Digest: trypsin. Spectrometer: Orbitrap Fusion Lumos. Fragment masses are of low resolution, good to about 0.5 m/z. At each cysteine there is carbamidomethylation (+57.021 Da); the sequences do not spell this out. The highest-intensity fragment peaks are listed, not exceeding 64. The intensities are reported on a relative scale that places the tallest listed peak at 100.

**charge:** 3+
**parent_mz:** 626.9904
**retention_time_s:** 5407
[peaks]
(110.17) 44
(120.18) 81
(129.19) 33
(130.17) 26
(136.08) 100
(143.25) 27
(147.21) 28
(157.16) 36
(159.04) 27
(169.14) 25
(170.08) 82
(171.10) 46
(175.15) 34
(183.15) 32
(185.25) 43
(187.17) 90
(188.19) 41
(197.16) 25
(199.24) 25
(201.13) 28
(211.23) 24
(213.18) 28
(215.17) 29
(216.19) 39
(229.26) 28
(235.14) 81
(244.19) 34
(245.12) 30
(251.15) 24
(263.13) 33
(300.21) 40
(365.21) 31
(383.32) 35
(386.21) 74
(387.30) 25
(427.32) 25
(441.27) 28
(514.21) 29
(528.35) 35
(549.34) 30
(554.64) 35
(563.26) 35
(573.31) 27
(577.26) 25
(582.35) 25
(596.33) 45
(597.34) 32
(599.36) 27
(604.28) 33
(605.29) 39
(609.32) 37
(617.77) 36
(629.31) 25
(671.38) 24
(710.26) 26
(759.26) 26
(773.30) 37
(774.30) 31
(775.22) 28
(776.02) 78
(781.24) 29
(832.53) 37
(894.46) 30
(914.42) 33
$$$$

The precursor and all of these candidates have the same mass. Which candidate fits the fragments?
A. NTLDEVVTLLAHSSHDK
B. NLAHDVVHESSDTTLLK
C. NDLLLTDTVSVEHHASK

Which one? A, NTLDEVVTLLAHSSHDK.

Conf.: 0.99
Fragment annotation:
110.17: H immonium
129.19: y1-18
147.21: y1
216.19: b2
554.64: y10(2+)
573.31: y5 or b5
604.28: y11(2+)
710.26: y6
776.02: y14(2+)
781.24: y7
832.53: y15(2+)
894.46: y8